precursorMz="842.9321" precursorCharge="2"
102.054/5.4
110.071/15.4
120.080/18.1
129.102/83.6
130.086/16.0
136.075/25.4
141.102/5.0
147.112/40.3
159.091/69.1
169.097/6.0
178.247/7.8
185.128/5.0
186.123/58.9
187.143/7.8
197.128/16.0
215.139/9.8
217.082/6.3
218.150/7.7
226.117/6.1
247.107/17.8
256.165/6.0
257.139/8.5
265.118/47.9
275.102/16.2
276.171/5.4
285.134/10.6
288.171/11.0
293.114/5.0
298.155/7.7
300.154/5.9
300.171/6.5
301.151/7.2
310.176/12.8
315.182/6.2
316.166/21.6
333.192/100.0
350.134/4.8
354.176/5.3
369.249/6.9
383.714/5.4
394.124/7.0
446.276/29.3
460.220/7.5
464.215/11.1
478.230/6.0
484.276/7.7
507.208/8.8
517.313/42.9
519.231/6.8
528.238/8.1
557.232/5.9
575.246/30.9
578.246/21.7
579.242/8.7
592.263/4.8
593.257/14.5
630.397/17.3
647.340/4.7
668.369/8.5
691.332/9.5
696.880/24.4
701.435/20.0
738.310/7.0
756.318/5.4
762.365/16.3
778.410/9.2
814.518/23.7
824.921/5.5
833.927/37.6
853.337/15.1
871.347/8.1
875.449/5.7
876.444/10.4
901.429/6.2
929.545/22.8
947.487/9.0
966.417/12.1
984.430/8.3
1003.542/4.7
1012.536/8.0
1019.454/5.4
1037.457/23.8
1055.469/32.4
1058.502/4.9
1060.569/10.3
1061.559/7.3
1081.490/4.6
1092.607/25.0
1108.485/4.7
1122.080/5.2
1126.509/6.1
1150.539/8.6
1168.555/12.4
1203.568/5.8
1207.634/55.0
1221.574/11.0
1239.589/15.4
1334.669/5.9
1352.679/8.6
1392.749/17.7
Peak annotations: 102.054 [a1]; 129.102 [y1-H2O]; 130.086 [y1-NH3]; 136.075 [Y immonium]; 147.112 [y1]; 159.091 [W immonium]; 185.128 [int. LA]; 186.123 [int. GK]; 256.165 [int. AIA]; 265.118 [a2]; 275.102 [b2-H2O]; 293.114 [b2]; 300.154 [int. DLA]; 300.171 [int. LW]; 301.151 [int. GKD]; 315.182 [y2-H2O]; 316.166 [y2-NH3]; 333.192 [y2]; 350.134 [b3]; 369.249 [int. LAIA]; 394.124 [int. DYD]; 446.276 [y3]; 460.220 [b4-H2O]; 464.215 [int. YGKD]; 478.230 [b4]; 507.208 [int. DYDL]; 517.313 [y4]; 519.231 [b9-H2O^2]; 528.238 [b9^2]; 575.246 [b5-H2O]; 593.257 [b5]; 630.397 [y5]; 668.369 [y11^2]; 696.880 [y12^2]; 701.435 [y6]; 738.310 [b6-H2O]; 756.318 [b6]; 778.410 [y13^2]; 814.518 [y7]; 833.927 [p-H2O^2]; 853.337 [b7-H2O]; 871.347 [b7]; 929.545 [y8]; 966.417 [b8-H2O]; 984.430 [b8]; 1037.457 [b9-H2O]; 1055.469 [b9]; 1092.607 [y9]; 1150.539 [b10-H2O]; 1168.555 [b10]; 1207.634 [y10]; 1221.574 [b11-H2O]; 1239.589 [b11]; 1334.669 [b12-H2O]; 1352.679 [b12]; 1392.749 [y12]
First choice: EYGKDYDLAIALWK [almost certain]
Mods: none
Mass error: -0.7 ppm
Explained intensity: 75%
Bond coverage: 13 of 13
Stretches of unproven order: none

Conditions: Taxonomy: Prevotella intermedia ATCC 25611 = DSM 20706. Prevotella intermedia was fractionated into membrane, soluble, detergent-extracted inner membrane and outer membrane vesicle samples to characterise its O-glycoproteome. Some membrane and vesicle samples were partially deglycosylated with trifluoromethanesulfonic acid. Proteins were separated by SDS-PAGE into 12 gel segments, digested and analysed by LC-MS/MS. Experimental condition: strain: ATCC 25611. Proteins were cut into peptides with trypsin. Run on Orbitrap Fusion Lumos.